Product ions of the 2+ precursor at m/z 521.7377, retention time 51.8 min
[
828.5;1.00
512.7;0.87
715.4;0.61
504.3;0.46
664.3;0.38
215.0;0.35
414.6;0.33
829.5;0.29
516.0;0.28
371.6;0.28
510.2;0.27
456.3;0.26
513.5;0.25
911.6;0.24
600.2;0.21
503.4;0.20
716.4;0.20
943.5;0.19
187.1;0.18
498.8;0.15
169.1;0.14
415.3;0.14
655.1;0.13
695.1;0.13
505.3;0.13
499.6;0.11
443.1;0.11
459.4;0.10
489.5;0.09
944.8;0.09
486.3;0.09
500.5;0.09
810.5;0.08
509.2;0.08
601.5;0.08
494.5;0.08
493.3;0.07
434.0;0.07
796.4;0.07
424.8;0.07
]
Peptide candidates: {"VDIDDHTDL": 0.99}
Elemental formula: C43H67N11O19 | Calculated monoisotopic mass: 1041.4615 Da | Mass error: -0.6 ppm | Bonds covered: 6 of 8 | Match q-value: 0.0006 | Protein: Thioredoxin, mitochondrial (TXN2, Q99757) | Location: 116-124 | Species: Homo sapiens | Observed mass: 1041.461 Da | Termini: one end was not made by the enzyme | Order not fixed by the main ion series: D5-T7
Annotation:
| m/z | ion |
|---|---|
| 600.2 | y5 |
| 715.4 | y6 +D |
| 828.5 | y7 +I |
| 414.6 | y7++ |
| 943.5 | y8 +D |
| 215.0 | b2 +VD |
| 796.4 | b7 |
| 911.6 | b8 +D |
| 456.3 | b8++ |
| 810.5 | y7-H2O |
| 187.1 | a2 |
| 512.7 | parent-H2O++ |
| 716.4 | y6 M+1 |
| 829.5 | y7 M+1 |

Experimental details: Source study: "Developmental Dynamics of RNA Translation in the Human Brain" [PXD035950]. The material is from Homo sapiens. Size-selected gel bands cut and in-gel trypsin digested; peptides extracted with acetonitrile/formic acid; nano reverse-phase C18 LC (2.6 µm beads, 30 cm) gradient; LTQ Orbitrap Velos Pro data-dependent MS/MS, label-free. Conditions of this sample: material: neurons. The protease here was trypsin. Instrument: LTQ Orbitrap Velos (fragmentation by CID). Low-resolution MS/MS; allow 0.5 m/z on fragment masses.